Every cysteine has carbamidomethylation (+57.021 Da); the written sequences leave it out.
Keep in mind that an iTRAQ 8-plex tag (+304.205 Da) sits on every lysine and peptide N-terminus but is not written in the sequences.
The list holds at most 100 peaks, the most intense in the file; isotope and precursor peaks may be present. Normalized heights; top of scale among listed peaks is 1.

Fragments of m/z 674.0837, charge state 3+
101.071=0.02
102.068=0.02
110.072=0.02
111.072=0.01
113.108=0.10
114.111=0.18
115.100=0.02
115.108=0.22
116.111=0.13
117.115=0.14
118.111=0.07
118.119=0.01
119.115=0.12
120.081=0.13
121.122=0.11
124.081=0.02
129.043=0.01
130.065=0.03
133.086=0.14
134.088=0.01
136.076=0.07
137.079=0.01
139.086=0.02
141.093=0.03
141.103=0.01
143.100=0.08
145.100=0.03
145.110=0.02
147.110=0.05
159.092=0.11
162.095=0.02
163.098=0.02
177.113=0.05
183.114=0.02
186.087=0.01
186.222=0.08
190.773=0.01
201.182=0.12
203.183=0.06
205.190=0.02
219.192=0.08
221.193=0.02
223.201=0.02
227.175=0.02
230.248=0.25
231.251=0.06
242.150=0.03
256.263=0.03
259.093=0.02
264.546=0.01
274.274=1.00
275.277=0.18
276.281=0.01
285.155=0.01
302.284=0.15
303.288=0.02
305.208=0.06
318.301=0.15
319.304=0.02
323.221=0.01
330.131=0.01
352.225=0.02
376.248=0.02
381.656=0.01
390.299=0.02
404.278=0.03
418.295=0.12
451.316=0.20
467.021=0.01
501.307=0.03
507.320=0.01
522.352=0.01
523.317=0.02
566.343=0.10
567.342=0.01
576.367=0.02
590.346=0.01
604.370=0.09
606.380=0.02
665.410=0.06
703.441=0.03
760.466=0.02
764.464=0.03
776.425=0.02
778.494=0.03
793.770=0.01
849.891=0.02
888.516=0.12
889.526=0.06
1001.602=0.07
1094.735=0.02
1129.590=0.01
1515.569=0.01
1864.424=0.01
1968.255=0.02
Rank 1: LWVGQLLQLVDK
Confidence in the match: almost certain, 99%
Molecular formula: C81[13C]14H158N22[15N]2O23
Calculated mass: 2019.2342 Da
Mass error: -2.4 ppm
Cleavages seen: 10 of 11
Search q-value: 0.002
Source protein: [F-actin]-monooxygenase MICAL1 (MICAL1, Q8TDZ2)
Protein positions: 969-980
Neutral mass: 2019.229 Da
Labelled peaks: imm. Q 101.071, tag reporter 113.108, tag reporter 114.111, tag reporter 115.108, tag reporter 116.111, tag reporter 117.115, tag reporter 118.111, tag reporter 118.119, tag reporter 119.115, tag reporter 121.122, imm. W 159.092, internal-VGQ 285.155, cleaved tag 305.208, a1 390.299, b1 418.295, y1 451.316, y2 566.343, y2 iso1 567.342, b2 604.370, y3 665.410, b3 703.441, b4 760.466, y4 778.494, b5 888.516, b5 iso1 889.526, b6 1001.602

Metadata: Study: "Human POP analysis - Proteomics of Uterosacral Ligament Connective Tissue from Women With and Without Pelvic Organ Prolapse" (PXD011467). Organism(s): Homo sapiens. Sample details: material: uterosacral ligament connective tissue. Cleavage enzyme: trypsin. The measurements were made on Q Exactive.